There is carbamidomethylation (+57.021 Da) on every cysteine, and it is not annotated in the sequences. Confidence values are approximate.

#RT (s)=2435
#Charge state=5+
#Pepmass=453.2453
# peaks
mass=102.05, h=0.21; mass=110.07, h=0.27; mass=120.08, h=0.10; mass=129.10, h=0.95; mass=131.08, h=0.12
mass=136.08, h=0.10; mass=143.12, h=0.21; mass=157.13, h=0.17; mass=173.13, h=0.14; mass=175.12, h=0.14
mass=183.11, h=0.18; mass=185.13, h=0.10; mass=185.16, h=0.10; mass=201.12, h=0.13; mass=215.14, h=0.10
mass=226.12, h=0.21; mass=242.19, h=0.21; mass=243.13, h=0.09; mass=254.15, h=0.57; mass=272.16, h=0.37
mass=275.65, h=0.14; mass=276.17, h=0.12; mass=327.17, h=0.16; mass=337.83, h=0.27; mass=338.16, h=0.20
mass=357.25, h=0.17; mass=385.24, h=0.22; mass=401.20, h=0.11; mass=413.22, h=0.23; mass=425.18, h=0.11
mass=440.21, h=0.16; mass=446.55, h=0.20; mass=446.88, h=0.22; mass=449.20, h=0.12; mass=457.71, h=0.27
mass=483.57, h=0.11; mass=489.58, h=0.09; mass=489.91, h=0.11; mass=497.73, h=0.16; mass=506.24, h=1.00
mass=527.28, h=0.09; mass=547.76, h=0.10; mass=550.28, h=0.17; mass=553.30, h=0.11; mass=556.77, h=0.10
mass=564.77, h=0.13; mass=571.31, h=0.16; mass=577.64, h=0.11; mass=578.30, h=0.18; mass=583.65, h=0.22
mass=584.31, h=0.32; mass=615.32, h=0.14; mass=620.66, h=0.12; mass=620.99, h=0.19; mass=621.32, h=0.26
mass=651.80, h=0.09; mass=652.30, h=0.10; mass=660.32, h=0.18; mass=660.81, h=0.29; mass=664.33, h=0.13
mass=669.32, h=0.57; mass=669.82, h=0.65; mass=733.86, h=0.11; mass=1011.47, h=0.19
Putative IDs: {"ISALEGLLKPQTPSYNHHTR": "99%"}
Formula: C100H160N30O30 | Calculated mass: 2261.1917 Da | Neutral mass: 2261.190 Da
Labelled peaks:
mz,ion
175.12,y1
276.17,y2
413.22,y3
550.28,y4
275.65,y4^2
664.33,y5
457.71,y7^2
1011.47,y8
506.24,y8^2
337.83,y8^3
556.77,y9^2
669.32,y11^2
446.55,y11^3
583.65,y15^3
201.12,b2
272.16,b3
385.24,b4
571.31,b6
449.20,y7-NH3^2
497.73,y8-NH3^2
547.76,y9-H2O^2
660.32,y11-H2O^2
660.81,y11-NH3^2
183.11,b2-H2O
254.15,b3-H2O
553.30,b6-H2O
173.13,a2
357.25,a4
157.13,internal-AL-CO
185.13,internal-AL
215.14,internal-LE-CO
226.12,internal-PQ
242.19,internal-LK
243.13,internal-LE
327.17,internal-PQT
401.20,internal-SALE
102.05,imm. E
110.07,imm. H
136.08,imm. Y
669.82,y11^2 isotope

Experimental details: Experimental condition: run type: standard. Fragmentation was done with HCD. No biological sample was used; the peptides were synthesised.